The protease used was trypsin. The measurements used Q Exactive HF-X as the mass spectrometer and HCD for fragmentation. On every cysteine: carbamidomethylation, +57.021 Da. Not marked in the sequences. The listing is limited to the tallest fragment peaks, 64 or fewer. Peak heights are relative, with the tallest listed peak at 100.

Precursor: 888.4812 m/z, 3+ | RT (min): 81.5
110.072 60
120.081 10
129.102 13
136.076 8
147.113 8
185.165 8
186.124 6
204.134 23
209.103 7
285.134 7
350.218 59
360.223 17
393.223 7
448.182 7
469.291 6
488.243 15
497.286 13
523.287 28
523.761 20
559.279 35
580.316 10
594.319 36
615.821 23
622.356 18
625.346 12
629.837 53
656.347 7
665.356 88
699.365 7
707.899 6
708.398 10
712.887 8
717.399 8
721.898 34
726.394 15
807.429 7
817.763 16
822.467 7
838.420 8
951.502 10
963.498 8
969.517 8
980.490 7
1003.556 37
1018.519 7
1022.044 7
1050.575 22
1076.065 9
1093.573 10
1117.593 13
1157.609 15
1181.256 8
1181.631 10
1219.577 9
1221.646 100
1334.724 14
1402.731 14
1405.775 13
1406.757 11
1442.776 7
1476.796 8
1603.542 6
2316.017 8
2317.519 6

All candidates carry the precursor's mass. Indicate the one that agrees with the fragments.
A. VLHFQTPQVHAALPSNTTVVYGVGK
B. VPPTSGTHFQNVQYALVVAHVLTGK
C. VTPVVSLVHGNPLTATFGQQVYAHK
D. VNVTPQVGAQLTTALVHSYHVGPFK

Answer: A, VLHFQTPQVHAALPSNTTVVYGVGK. Matched b and y ions: 24 for A, 2 for B, 2 for C and 2 for D.

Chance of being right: 0.99
Interpreted peaks:
110.07 → H immonium
120.08 → F immonium
129.10 → y1-H2O
136.08 → Y immonium
147.11 → y1
185.17 → a2
186.12 → y2-H2O
204.13 → y2
209.10 → HA internal
285.13 → HF internal
350.22 → b3
360.22 → y4
393.22 → HAAL internal
469.29 → a4
497.29 → b4
523.29 → y5
594.32 → b10++
622.36 → y6
625.35 → b5
629.84 → b11++
656.35 → b12-H2O++
665.36 → b12++
712.89 → b13-H2O++
721.90 → b13++
726.39 → b6
807.43 → y16++
817.76 → y23+++
822.47 → y8
951.50 → b8
963.50 → b18-NH3++
969.52 → y19++
1050.58 → b9
1157.61 → y22++
1221.65 → y12
1334.72 → y13
1405.78 → y14
1442.78 → b13
1476.80 → y15